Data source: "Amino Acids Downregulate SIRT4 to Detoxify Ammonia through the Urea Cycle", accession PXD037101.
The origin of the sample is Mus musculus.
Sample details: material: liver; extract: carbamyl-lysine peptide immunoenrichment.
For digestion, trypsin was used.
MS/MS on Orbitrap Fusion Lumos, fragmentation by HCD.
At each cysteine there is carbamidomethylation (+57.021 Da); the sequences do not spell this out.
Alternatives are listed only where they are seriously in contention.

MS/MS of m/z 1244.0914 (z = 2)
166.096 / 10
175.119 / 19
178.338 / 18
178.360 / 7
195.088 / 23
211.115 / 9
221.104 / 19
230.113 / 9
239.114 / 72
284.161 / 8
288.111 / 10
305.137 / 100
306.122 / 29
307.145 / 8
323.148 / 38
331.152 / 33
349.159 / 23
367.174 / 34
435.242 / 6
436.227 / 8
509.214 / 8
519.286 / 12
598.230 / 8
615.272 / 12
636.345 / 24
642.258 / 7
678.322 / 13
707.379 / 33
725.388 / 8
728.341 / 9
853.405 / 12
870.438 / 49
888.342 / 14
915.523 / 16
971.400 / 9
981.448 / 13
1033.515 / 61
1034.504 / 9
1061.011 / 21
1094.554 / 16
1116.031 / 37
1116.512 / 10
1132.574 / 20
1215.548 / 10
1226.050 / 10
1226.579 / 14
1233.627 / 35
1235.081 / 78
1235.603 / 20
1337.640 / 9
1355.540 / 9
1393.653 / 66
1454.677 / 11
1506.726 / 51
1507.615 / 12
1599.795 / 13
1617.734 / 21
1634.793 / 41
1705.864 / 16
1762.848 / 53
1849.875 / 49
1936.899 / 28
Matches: {"HTQPSSSGAQLCTVYYASLNFR": 0.99}
Mods: only the fixed ones | Formula: C108H163N31O35S | Monoisotopic mass: 2486.1649 Da | Explained intensity: 64% | Bond coverage: 17 of 21 | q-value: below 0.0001 | Source protein: Fatty acid synthase (Fasn, P19096) | Protein positions: 1546-1567 | Species: Mus musculus | Order not fixed by the main ion series: H1-T2, P4-S5, S18-L19, N20-F21
Matched peaks:
175.119,y1
211.115,a2
221.104,b2-H2O
230.113,internal-TQ
239.114,b2
349.159,b3-H2O
367.174,b3
436.227,y3
636.345,y5
707.379,y6
853.405,y14++
870.438,y7
981.448,b10
1033.515,y8
1061.011,y19++
1116.031,y20-H2O++
1116.512,y20-NH3++
1132.574,y9
1233.627,y10
1235.081,prec-H2O++
1393.653,y11
1454.677,b14
1506.726,y12
1617.734,b15
1634.793,y13
1705.864,y14
1762.848,y15
1849.875,y16
1936.899,y17